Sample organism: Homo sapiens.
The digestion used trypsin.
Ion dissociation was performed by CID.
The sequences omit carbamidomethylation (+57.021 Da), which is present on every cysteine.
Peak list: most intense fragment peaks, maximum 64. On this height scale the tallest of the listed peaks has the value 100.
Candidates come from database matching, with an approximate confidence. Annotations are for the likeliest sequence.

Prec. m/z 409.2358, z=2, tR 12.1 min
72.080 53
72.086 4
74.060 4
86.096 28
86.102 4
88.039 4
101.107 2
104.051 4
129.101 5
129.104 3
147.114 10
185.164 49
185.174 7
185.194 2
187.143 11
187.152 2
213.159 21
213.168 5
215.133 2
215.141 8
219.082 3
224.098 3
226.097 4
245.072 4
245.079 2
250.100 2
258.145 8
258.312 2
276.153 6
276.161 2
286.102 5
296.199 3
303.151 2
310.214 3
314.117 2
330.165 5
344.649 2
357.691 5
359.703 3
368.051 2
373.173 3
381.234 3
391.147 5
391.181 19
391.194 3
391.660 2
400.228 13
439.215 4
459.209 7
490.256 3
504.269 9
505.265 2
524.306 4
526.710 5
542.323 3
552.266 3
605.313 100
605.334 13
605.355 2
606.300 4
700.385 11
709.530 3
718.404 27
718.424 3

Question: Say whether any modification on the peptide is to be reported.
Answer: Nope.

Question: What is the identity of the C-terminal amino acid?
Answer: K, lysine.

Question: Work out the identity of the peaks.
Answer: y(1) +K at 147.114 | y(2) +E at 276.153 | y(3) +D at 391.181 | y(4) +I at 504.269 | y(5) +T at 605.313 | y(6) +L at 718.404 | y(6)++ at 359.703 | b(2) +VL at 213.159 | b(5) +TID at 542.323 | y(1)-H2O at 129.101 | y(2)-H2O at 258.145 | y(3)-H2O at 373.173 | y(6)-H2O at 700.385 | b(3)-H2O at 296.199 | b(5)-H2O at 524.306 | a(2) at 185.164 | precursor-H2O++ at 400.228 | int. LT-CO at 187.143 | int. LT at 215.141 | int. DE at 245.079 | int. TID at 330.165 | int. TIDE at 459.209 | imm(V) at 72.080 | imm(T) at 74.060 | imm(L/I) at 86.096 | imm(D) at 88.039 | imm(K) at 101.107

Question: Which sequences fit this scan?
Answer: VLTIDEK (prob. 99%)

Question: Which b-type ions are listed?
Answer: b2 and b5.

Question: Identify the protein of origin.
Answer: Alpha-1-antitrypsin (SERPINA1, P01009), residues 361 to 367 (other genes whose proteins hold it: 1).

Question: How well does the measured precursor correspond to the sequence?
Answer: Since the calculated m/z is 409.2369, the error works out to -2.7 ppm.